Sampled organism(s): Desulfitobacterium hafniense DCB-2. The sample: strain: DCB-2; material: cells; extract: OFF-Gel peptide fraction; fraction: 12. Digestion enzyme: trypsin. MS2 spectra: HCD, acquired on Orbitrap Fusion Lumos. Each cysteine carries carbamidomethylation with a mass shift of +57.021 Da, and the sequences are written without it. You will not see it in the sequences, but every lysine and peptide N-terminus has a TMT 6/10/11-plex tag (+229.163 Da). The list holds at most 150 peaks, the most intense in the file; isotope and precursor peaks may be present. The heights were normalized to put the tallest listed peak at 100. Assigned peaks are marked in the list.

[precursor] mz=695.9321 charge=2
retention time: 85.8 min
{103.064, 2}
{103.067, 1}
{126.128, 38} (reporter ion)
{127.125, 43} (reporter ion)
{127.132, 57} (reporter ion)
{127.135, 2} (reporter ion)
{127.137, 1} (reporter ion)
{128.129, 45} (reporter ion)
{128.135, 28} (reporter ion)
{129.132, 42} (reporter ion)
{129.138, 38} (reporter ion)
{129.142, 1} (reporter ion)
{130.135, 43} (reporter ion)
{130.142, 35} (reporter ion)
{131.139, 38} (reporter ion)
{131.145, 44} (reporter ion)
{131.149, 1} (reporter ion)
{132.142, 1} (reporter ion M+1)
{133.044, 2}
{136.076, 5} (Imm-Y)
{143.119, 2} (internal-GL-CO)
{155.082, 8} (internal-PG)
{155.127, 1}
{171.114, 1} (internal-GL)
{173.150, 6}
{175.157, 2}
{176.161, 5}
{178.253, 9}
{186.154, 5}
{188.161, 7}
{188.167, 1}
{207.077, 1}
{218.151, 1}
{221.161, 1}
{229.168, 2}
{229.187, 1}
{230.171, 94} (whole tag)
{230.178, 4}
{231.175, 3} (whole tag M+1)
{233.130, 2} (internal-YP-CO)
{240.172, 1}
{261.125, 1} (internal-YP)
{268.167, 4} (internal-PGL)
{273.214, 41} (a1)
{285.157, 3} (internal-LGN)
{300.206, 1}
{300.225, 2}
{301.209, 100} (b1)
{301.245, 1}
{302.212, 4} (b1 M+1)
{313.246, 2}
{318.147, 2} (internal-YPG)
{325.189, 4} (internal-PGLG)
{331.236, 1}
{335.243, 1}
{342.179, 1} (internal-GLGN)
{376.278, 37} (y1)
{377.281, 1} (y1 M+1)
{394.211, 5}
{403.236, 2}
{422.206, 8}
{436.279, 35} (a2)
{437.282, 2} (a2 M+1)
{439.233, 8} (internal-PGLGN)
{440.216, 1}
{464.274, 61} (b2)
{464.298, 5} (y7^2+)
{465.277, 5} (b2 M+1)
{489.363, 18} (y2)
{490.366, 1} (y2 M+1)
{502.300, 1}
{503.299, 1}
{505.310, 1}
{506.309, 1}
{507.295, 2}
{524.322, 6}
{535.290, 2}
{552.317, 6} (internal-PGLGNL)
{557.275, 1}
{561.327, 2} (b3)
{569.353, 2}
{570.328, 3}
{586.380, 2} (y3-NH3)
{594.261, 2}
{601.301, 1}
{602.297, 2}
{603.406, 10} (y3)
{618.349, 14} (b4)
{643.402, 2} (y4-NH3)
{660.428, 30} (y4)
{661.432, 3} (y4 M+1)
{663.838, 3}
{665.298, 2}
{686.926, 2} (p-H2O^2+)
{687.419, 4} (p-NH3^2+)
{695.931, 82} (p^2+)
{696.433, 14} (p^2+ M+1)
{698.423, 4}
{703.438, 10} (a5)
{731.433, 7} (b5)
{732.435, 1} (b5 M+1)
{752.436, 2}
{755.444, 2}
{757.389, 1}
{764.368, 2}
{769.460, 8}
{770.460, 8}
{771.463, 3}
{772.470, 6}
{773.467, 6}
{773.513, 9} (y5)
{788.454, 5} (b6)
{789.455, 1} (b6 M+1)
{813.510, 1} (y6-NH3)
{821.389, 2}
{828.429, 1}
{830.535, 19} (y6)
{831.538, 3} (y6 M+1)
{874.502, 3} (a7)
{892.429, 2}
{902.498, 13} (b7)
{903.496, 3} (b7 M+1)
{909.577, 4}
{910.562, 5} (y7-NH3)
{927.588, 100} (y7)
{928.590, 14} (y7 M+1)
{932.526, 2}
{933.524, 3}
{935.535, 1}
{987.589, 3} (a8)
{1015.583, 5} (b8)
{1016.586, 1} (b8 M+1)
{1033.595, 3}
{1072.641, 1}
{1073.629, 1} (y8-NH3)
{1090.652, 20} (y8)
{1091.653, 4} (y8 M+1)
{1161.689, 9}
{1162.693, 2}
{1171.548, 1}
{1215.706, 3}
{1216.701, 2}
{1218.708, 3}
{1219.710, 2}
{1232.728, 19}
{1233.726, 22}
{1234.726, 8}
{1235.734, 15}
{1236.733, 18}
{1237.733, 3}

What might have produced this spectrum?
1. AYPGLGNLK (confidence 0.99)

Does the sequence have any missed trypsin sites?
Zero.

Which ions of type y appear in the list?
y1, y2, y3, y4, y5, y6, y7 and y8.

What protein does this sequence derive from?
DUF2007 domain-containing protein (Dhaf_2813, B8FXB8), residues 33 to 41.